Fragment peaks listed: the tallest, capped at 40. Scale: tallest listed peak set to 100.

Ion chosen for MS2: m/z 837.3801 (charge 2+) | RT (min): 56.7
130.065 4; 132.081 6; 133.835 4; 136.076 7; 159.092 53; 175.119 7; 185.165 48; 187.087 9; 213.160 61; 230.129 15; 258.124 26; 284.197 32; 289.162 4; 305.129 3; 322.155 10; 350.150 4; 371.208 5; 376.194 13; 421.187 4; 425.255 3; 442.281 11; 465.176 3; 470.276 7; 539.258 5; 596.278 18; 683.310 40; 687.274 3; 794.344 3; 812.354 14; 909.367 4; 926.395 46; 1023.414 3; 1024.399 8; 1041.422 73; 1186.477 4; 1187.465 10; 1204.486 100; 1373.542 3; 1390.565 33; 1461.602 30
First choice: VLAWYDNESGYSNR
Conf.: 0.99
PTMs: none
Elemental formula: C74H104N20O25
Precursor error: -1.5 ppm
Share of listed intensity explained: 96%
Protein match: Glyceraldehyde-3-phosphate dehydrogenase (gap, A0A857DIQ6)
Neutral mass: 1672.746 Da
Stretches of unproven order: V1-L2
Fragment assignments:
130.065 4 ?; 132.081 6 ?; 133.835 4 ?; 136.076 7 Y immonium; 159.092 53 W immonium; 175.119 7 y1; 185.165 48 a2; 187.087 9 ?; 213.160 61 b2; 230.129 15 internal AW-CO; 258.124 26 internal AW; 284.197 32 b3; 289.162 4 y2; 305.129 3 ?; 322.155 10 internal WY-CO; 350.150 4 internal WY; 371.208 5 internal LAW; 376.194 13 y3; 421.187 4 internal AWY; 425.255 3 ?; 442.281 11 a4; 465.176 3 internal WYD; 470.276 7 b4; 539.258 5 y4; 596.278 18 y5; 683.310 40 y6; 687.274 3 y11-NH3^2+; 794.344 3 y7-H2O; 812.354 14 y7; 909.367 4 y8-NH3; 926.395 46 y8; 1023.414 3 y9-H2O; 1024.399 8 y9-NH3; 1041.422 73 y9; 1186.477 4 y10-H2O; 1187.465 10 y10-NH3; 1204.486 100 y10; 1373.542 3 y11-NH3; 1390.565 33 y11; 1461.602 30 y12

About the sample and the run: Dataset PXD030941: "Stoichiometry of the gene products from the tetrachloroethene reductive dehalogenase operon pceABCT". The sample derives from Dehalobacter restrictus. Enzyme: trypsin. Precursors were fragmented using HCD; instrument: Orbitrap Exploris 480.